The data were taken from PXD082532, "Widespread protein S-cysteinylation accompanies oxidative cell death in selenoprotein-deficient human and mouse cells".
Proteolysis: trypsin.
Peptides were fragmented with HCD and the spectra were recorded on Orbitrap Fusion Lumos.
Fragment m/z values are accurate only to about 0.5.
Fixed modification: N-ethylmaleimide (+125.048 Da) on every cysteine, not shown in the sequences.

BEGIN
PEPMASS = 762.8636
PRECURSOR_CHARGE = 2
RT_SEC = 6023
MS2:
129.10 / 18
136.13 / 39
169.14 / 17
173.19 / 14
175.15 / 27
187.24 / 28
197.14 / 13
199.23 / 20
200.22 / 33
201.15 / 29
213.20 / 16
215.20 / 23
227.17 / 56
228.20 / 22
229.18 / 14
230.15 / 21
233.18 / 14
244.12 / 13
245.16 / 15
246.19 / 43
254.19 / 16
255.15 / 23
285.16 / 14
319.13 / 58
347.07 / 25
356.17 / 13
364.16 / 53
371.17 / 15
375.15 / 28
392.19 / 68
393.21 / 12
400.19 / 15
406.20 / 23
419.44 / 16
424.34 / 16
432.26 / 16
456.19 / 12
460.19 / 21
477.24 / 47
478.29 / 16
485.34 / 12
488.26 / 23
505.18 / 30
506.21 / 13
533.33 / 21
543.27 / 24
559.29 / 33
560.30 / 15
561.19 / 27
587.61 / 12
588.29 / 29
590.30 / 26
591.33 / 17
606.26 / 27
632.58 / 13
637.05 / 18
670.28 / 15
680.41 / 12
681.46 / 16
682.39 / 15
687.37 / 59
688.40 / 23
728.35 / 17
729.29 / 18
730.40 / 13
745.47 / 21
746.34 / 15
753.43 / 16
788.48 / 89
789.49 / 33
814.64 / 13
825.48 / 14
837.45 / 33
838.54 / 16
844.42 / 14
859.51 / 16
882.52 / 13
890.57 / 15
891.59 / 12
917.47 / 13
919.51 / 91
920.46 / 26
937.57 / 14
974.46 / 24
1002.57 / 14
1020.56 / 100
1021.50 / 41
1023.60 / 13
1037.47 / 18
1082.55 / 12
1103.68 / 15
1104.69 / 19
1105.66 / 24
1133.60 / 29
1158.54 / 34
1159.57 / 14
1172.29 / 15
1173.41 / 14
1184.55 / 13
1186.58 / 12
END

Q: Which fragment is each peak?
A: immonium Y = 136.13 | y1 = 175.15 | y2 = 246.19 | a2 = 364.16 | y3 = 375.15 | b2 = 392.19 | b2 13C = 393.21 | y8++ = 460.19 | a3 = 477.24 | y4 = 488.26 | b3 = 505.18 | b3 13C = 506.21 | y5 = 559.29 | y5 13C = 560.30 | b4-H2O = 588.29 | b4 = 606.26 | y6 = 687.37 | y6 13C = 688.40 | y7 = 788.48 | y7 13C = 789.49 | y8 = 919.51 | y8 13C = 920.46 | y9 = 1020.56 | y9 13C = 1021.50 | b8 = 1037.47 | y10 = 1133.60

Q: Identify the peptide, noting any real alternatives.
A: CYLTMTQALEAR
Conf.: 99%
Next best: none

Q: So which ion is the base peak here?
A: The ion y9 gives the peak at m/z 1020.56; it corresponds to the last 9 residues (TMTQALEAR), charge 1+.